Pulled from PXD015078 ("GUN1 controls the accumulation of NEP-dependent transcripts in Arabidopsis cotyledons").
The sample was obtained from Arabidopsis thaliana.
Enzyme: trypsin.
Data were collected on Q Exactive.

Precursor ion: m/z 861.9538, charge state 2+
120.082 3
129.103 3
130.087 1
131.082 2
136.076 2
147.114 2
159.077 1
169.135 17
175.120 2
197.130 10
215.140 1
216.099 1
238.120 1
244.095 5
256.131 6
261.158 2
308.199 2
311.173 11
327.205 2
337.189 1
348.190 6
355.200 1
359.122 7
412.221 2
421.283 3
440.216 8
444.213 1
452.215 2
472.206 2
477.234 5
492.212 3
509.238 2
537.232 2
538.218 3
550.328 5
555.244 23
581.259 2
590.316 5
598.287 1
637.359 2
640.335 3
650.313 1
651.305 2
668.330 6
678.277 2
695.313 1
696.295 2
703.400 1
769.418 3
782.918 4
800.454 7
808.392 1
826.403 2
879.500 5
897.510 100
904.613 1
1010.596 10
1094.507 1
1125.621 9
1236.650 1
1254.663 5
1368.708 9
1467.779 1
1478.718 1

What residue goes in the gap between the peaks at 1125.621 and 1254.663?
The gap is 129.042, which matches glutamate (E), residue mass 129.043.

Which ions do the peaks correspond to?
147.114: y1, 261.158: y3, 348.190: y4, 477.234: y5, 590.316: y6, 703.400: y7, 800.454: y8, 897.510: y9, 1010.596: y10, 1125.621: y11, 1254.663: y12, 1368.708: y13, 1467.779: y14, 782.918: y15++, 159.077: b2, 256.131: b3, 355.200: b4, 598.287: b6, 826.403: b8, 129.103: y1-H2O, 130.087: y1-NH3, 879.500: y9-H2O, 1236.650: y12-H2O, 238.120: b3-H2O, 337.189: b4-H2O, 452.215: b5-NH3, 581.259: b6-NH3, 696.295: b7-NH3, 808.392: b8-H2O, 131.082: a2, 327.205: a4, 169.135: internal-PV-CO, 197.130: internal-PV, 216.099: internal-NE-CO, 244.095: internal-NE, 308.199: internal-IPP, 311.173: internal-PVN, 359.122: internal-NED, 421.283: internal-IPPL, 440.216: internal-PVNE, 472.206: internal-NEDI, 550.328: internal-PPLLE, 555.244: internal-PVNED, 637.359: internal-PPLLES, 668.330: internal-PVNEDI

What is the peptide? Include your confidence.
SAPVNEDIPPLLESGGK
P(correct): 0.99

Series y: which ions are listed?
y1, y3, y4, y5, y6, y7, y8, y9, y10, y11, y12, y13, y14 and y15.

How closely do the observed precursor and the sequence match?
The computed m/z is 861.9491; the error is therefore +5.5 ppm.

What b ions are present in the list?
b2, b3, b4, b6 and b8.

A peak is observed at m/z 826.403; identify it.
m/z 826.403, ion b8, the first 8 residues (SAPVNEDI), charge 1+.